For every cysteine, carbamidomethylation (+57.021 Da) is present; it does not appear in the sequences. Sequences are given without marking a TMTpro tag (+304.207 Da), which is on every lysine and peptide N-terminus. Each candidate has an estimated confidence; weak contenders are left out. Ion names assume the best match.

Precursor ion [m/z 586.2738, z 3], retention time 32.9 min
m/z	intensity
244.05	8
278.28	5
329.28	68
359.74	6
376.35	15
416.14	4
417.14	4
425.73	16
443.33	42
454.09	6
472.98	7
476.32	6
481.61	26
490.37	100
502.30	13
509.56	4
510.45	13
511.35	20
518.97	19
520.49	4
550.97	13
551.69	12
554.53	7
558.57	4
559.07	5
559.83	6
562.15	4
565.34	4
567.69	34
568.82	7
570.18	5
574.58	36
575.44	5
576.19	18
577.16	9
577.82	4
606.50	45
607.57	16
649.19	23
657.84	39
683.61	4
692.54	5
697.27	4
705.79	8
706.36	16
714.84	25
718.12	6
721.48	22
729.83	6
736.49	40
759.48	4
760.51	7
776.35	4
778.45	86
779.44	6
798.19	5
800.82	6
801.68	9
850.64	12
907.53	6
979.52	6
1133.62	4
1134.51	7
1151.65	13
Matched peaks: 490.37 = b7²⁺, 778.45 = y7, 329.28 = y3, 606.50 = y5, 443.33 = y4, 736.49 = b5, 657.84 = b10²⁺, 481.61 = b7-H2O²⁺, 714.84 = b11²⁺, 721.48 = y6, 511.35 = y9²⁺, 518.97 = b8²⁺, 576.19 = y10²⁺ or b9²⁺, 607.57 = y5 isotope, 376.35 = b1, 1151.65 = b9, 502.30 = b3-H2O or y9-H2O²⁺, 850.64 = b6, 779.44 = y7 isotope, 907.53 = y8, 979.52 = b7, 520.49 = b3
Possible peptides:
1) ASGSENEGDYNPGR (confidence 99%)
Formula: C65[13C]7H110N20[15N]2O29
Matched intensity: 64%
Cleavages seen: 9 of 13
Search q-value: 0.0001
Protein: DNA topoisomerase 2-beta (Top2b, Q64511)
Location: 1536-1549
Precursor neutral mass: 1755.800 Da

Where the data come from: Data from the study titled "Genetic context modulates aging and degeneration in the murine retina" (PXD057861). In terms of species, the sample is from Mus musculus. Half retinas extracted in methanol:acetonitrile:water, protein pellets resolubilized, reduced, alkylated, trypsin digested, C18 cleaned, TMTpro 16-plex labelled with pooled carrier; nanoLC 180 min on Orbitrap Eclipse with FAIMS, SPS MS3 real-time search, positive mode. The sample: material: retina; mixed conditions: nine mouse strains at 4, 12 and 18 months, both sexes, plus pooled carrier channel. The digestion used trypsin. The mass spectrometer used was Orbitrap Eclipse, with CID as the fragmentation method. Fragment tolerance: 0.5 m/z.